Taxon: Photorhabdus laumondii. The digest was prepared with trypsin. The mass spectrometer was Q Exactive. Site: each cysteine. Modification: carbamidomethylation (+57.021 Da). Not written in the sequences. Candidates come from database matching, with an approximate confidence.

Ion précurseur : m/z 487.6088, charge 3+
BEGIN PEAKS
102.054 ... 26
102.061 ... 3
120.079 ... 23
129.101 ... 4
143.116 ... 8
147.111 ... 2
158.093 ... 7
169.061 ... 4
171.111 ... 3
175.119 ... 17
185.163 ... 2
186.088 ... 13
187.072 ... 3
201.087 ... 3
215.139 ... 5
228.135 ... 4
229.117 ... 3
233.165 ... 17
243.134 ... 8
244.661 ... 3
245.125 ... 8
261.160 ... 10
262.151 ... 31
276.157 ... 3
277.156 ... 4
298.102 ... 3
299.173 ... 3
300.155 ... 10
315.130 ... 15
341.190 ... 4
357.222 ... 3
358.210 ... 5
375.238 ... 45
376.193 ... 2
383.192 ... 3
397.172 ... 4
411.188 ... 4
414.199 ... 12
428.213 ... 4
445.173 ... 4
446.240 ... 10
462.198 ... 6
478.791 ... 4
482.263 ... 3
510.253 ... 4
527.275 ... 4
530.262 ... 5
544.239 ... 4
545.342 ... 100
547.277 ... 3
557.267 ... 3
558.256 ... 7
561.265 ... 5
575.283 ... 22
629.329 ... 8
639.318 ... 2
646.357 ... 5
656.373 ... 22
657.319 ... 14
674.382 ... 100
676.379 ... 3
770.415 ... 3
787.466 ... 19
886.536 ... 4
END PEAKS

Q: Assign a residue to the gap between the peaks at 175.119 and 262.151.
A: The peaks are 87.032 apart, matching serine (S) with residue mass 87.032.

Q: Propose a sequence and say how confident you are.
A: FLNAEVIEGLLSR, probability 99%

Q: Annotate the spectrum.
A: y_6+ at 674.382, y_5+ at 545.342, y_3+ at 375.238, y_2+ at 262.151, immonium E at 102.054, immonium F at 120.079, b_5+ at 575.283, y_6-H2O+ at 656.373, y_1+ at 175.119, a_2+ at 233.165, NAE internal at 315.130, b_6-NH3+ at 657.319, NA internal at 186.088, NAEV internal at 414.199, AEV internal at 300.155, b_2+ at 261.160, b_4+ at 446.240, y_2-NH3+ at 245.125, GL-CO internal at 143.116, IE internal at 243.134, b_5-NH3+ at 558.256, y_1-NH3+ at 158.093, IE-CO internal at 215.139, y_3-NH3+ at 358.210, LNAE internal at 428.213, y_8+ at 886.536, EG-H2O internal at 169.061, LN internal at 228.135, GL internal at 171.111, EG internal at 187.072, LNA internal at 299.173, b_5-H2O+ at 557.267, AE internal at 201.087, b_7-NH3+ at 770.415, EV internal at 229.117, y_3-H2O+ at 357.222, y_4++ at 244.661

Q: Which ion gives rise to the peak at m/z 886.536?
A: The peak at m/z 886.536 is y_8+: the last 8 residues (VIEGLLSR), charge 1+.